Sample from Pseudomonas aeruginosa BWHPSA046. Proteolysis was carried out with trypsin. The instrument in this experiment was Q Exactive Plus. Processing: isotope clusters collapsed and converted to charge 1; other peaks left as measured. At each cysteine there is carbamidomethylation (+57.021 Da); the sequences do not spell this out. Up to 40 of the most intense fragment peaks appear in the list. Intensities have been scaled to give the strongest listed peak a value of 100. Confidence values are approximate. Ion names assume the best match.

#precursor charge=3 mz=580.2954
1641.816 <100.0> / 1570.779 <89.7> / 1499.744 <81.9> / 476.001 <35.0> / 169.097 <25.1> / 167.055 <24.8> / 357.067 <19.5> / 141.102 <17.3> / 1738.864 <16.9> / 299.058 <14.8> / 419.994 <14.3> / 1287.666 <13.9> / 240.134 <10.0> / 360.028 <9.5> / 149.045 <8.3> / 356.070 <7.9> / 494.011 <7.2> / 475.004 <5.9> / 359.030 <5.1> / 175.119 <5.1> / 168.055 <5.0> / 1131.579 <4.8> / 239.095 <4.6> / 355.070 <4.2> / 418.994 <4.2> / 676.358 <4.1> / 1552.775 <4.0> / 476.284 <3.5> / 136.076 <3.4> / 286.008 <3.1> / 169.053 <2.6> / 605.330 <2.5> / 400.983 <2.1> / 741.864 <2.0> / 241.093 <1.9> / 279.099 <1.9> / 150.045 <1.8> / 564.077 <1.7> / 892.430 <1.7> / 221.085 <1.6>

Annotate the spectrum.
a(2) = 141.102, b(2) = 169.097, y(1) = 175.119, b(3) = 240.134, y(4) = 476.284, y(5) = 605.330, y(6) = 676.358, y(14)-NH3^2 = 741.864, y(8) = 892.430, y(12) = 1287.666, y(14) = 1499.744, y(15)-H2O = 1552.775, y(15) = 1570.779, y(16) = 1641.816, parent = 1738.864

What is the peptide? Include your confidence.
PAAPDRPAASEAETTVR (confidence 99%)

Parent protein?
Chemotaxis protein CheA (GNQ20_07300, A0A6A9JP39), residues 355 to 371 (not unique: other genes encoding it, 5).

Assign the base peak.
The peak at m/z 1641.816 is assigned to y(16), which represents the last 16 residues (AAPDRPAASEAETTVR), charge 1+.